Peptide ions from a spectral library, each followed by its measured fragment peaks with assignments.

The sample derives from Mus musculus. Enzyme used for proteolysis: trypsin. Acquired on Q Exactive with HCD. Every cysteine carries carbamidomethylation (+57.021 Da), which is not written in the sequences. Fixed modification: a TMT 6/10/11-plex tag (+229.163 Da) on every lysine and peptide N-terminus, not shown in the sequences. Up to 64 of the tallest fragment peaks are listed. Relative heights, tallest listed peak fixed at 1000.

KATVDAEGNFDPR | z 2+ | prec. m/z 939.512
112.088, 31 (imm. R-NH3)
115.087, 36
116.071, 34
140.082, 53
157.109, 16 (y1-H2O)
158.093, 65 (y1-NH3)
175.119, 402 (y1)
188.160, 32
195.113, 32
213.124, 10
229.167, 12
230.171, 193 (whole tag)
232.141, 14
254.162, 61 (y2-H2O)
255.145, 84 (y2-NH3)
272.172, 1000 (y2)
285.213, 11
313.208, 19
399.256, 10
427.251, 38
445.252, 36
487.308, 16
512.340, 18
540.335, 32
559.434, 14 (a1)
571.781, 11
587.428, 54 (b1)
631.315, 41
658.468, 13 (b2)
759.515, 15 (b3)
790.307, 10
804.430, 13
839.456, 33
858.585, 11 (b4)
873.425, 34
900.425, 48
905.412, 14 (y8)
908.940, 111
961.400, 40
973.610, 120 (b5)
1084.463, 10
1173.691, 14 (b7)
1277.549, 18
1452.737, 13
1504.669, 12
1606.837, 44 (b11)
1607.846, 86
1610.850, 13
1660.741, 12
1774.217, 10
ID confidence: confident

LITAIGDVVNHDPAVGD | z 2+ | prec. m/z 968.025
110.072, 708 (imm. H)
141.102, 189 (PA-CO internal)
143.118, 58
157.097, 98 (VG internal)
169.097, 555 (PA internal)
181.108, 70
188.159, 59
190.061, 64
207.087, 64
213.087, 78 (DP internal)
224.114, 51 (NH-CO internal)
230.170, 652 (whole tag)
235.082, 228
252.109, 250 (NH internal)
253.093, 429 (HD internal)
262.151, 57
266.113, 47
268.165, 215 (PAV internal)
284.124, 306 (DPA internal)
290.134, 142 (y3)
315.259, 285 (a1)
325.186, 62 (PAVG internal)
332.099, 99
333.083, 156
333.692, 55
343.254, 721 (b1)
349.126, 74
350.109, 216
367.136, 297 (NHD internal)
371.257, 63
383.192, 55 (DPAV internal)
390.713, 73
428.343, 87 (a2)
440.214, 61 (y5-H2O)
449.178, 99
456.338, 445 (b2)
458.224, 292 (y5)
466.204, 82 (VNHD internal)
504.768, 55
513.359, 52
529.319, 64
539.375, 80 (b3-H2O)
557.385, 353 (b3)
565.273, 93
600.428, 60 (a4)
610.412, 158 (b4-H2O)
628.423, 703 (b4)
659.895, 70
681.901, 63 (b11 2+)
682.403, 73 (b11 2+ isotope)
694.909, 66
713.513, 53 (a5)
730.904, 156 (b12-NH3 2+)
739.413, 249 (b12 2+)
739.914, 315 (b12 2+ isotope)
741.506, 359 (b5)
788.440, 51
798.527, 101 (b6)
814.952, 45 (b14-NH3 2+)
823.457, 46 (b14 2+)
913.555, 1000 (b7)
1012.624, 332 (b8)
1111.693, 150 (b9)
1225.735, 134 (b10)
ID confidence: confident